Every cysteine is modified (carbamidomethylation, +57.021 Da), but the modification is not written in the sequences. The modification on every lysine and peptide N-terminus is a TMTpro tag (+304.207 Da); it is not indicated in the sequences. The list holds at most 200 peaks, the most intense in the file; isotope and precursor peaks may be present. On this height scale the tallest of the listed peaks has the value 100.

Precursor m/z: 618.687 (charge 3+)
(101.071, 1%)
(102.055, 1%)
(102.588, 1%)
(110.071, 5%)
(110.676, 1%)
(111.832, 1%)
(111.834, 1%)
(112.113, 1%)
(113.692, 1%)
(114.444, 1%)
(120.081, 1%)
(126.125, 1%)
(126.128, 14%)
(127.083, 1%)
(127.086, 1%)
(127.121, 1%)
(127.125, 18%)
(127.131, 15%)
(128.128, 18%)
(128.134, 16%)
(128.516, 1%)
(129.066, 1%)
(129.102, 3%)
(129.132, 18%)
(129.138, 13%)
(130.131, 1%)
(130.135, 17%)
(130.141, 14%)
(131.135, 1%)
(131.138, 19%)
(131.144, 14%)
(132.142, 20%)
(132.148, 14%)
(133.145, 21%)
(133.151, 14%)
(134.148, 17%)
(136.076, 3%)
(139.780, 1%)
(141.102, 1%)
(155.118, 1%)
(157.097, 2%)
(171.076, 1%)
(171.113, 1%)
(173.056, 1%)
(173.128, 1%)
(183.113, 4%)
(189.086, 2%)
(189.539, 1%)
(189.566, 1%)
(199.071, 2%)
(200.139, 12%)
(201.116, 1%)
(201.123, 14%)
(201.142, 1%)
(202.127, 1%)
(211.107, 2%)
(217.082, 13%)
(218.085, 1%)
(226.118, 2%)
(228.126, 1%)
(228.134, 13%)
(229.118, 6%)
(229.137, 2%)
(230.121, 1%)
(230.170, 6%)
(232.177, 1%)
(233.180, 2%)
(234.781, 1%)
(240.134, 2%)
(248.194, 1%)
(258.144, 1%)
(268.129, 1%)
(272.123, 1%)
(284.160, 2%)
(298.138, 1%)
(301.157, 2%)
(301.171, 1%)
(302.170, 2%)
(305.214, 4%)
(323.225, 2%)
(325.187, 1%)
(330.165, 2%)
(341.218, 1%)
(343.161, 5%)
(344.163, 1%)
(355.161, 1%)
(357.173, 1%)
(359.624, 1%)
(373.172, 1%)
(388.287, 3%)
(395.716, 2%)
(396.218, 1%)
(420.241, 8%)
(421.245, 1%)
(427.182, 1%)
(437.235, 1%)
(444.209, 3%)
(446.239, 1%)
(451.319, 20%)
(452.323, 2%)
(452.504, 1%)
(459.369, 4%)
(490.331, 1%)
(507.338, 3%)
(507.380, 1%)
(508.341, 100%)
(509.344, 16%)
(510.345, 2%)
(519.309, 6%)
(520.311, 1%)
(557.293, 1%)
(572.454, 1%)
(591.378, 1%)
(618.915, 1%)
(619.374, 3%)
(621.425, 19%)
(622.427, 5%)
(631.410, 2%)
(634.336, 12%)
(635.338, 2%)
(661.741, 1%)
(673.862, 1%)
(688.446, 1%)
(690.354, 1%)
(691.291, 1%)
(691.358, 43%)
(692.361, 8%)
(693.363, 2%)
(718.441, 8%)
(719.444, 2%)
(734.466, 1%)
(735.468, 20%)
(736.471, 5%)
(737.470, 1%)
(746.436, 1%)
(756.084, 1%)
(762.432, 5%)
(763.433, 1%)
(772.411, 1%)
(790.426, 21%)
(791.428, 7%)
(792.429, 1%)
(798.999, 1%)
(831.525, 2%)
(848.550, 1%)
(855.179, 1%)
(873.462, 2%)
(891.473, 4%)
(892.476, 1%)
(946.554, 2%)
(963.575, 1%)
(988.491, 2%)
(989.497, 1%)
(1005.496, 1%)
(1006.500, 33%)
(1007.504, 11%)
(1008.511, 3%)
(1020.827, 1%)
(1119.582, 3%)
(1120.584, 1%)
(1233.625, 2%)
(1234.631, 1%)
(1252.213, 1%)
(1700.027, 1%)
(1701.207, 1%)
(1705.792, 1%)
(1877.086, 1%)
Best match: DVDGVTDINLGK (confident)
PTMs: only the fixed ones
Calculated mass: 1853.0391 Da
Bond coverage: 11 of 11
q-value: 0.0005
Protein: Monofunctional C1-tetrahydrofolate synthase, mitochondrial (MTHFD1L, Q6UB35)
Position in protein: 178-189
Taxon: Homo sapiens
Neutral mass: 1853.039 Da
Order taken from the database: none
Annotated peaks:
508.341,y(2)
691.358,b(4)
1006.500,b(7)
790.426,b(5)
133.145,tag reporter
132.142,tag reporter
451.319,y(1)
735.468,y(4)
621.425,y(3)
131.138,tag reporter
128.128,tag reporter
127.125,tag reporter
129.132,tag reporter
130.135,tag reporter
134.148,tag reporter
509.344,y(2) iso1
128.134,tag reporter
127.131,tag reporter
133.151,tag reporter
131.144,tag reporter
201.123,VT internal
126.128,tag reporter
130.141,tag reporter
132.148,tag reporter
228.134,IN internal
129.138,tag reporter
217.082,TD internal
200.139,IN-CO internal
634.336,b(3)
1007.504,b(7) iso1
420.241,b(1)
718.441,y(4)-NH3
692.361,b(4) iso1
791.428,b(5) iso1
519.309,b(2)
229.118,DI internal
622.427,y(3) iso1
762.432,a(5)
343.161,DIN internal
736.471,y(4) iso1
305.214,whole tag
891.473,b(6)
183.113,VT-H2O internal
444.209,TDIN internal
1119.582,b(8)
129.102,GV-CO internal
1008.511,b(7) iso2
240.134,GVT-H2O internal
452.323,y(1) iso1
199.071,TD-H2O internal
510.345,y(2) iso2
330.165,TDI internal
1233.625,b(9)
719.444,y(4)-NH3 iso1
157.097,GV internal
189.086,TD-CO internal
873.462,b(6)-H2O
229.137,IN internal iso1
946.554,y(6)-NH3
831.525,y(5)-NH3
988.491,b(7)-H2O
635.338,b(3) iso1
693.363,b(4) iso2
201.142,IN-CO internal iso1
1120.584,b(8) iso1
892.476,b(6) iso1
373.172,DGVT internal
763.433,a(5) iso1
341.218,INL internal
737.470,y(4) iso2
989.497,b(7)-H2O iso1
131.135,tag reporter
848.550,y(5)
272.123,VDG internal
127.121,tag reporter
421.245,b(1) iso1
218.085,TD internal iso1
520.311,b(2) iso1
126.125,tag reporter
202.127,VT internal iso1
792.429,b(5) iso2
258.144,GVT internal
130.131,tag reporter
171.113,LG internal
230.121,DI internal iso1
1234.631,b(9) iso1
173.128,VT-CO internal
490.331,y(2)-H2O
772.411,b(5)-H2O
963.575,y(6)
173.056,DG internal
344.163,DIN internal iso1

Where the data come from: The sample under study is from Homo sapiens. The study asks how cancer-associated fibroblasts make EML4-ALK-driven non-small cell lung cancer cells resistant to ALK kinase inhibitors. Cell-type-specific labelling with amino acid precursors (CTAP) was combined with TMTpro 16-plex expression proteomics to compare cancer cells in monoculture and in coculture with fibroblasts, treated with vehicle (DMSO) or an ALK inhibitor, with 4 replicates each. All runs here are high-pH fractions of one multiplexed pool. Conditions of this sample: run type: fraction series; extract: whole proteome (no phospho-enrichment); tmt channels: vehicle (DMSO) or ALK inhibitor (AL1), monoculture or coculture with fibroblasts, 4 replicates each; fraction: 11. Enzyme: trypsin. Recorded with HCD fragmentation (instrument: Q Exactive).